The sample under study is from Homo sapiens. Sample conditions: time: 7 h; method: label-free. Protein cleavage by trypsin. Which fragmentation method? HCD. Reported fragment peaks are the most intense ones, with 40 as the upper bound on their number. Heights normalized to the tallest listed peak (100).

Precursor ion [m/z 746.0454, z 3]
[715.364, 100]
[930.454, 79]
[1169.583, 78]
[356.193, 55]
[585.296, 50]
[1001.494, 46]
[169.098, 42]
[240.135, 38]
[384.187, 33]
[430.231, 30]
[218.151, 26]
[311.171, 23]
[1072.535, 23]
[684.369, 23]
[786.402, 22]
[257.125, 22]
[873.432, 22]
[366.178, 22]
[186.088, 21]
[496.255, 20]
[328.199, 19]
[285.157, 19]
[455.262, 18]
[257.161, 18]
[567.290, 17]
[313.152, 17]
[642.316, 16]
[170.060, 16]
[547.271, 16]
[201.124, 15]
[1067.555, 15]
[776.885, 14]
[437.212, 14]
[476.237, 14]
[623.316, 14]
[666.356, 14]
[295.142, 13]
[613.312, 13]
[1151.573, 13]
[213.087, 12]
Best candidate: GGAVAVSAAPGSAAPAAGSAPAAAEEK (99%)
Modifications: none
Theoretical neutral mass: 2235.1131 Da
Mass error: +0.6 ppm
Share of listed intensity explained: 77%
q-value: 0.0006
From protein: Large ribosomal subunit protein P2 (RPLP2, P05387)
Taxon: Homo sapiens
Cleavage: one end was not made by the enzyme
Peak assignments: {"y7": 715.364, "y10": 930.454, "y13": 1169.583, "b5": 356.193, "y13^2": 585.296, "y11": 1001.494, "internal-AP": 169.098, "internal-AAP": 240.135, "internal-PGSAA": 384.187, "internal-AAPA": 311.171, "y12": 1072.535, "b9": 684.369, "y8": 786.402, "y9": 873.432, "b3": 186.088, "a5": 328.199, "b4": 285.157, "b6": 455.262, "a4": 257.161, "internal-APGS": 313.152, "y5": 547.271, "b14": 1067.555, "y18^2": 776.885, "y4": 476.237, "b9-H2O": 666.356, "y13-H2O": 1151.573}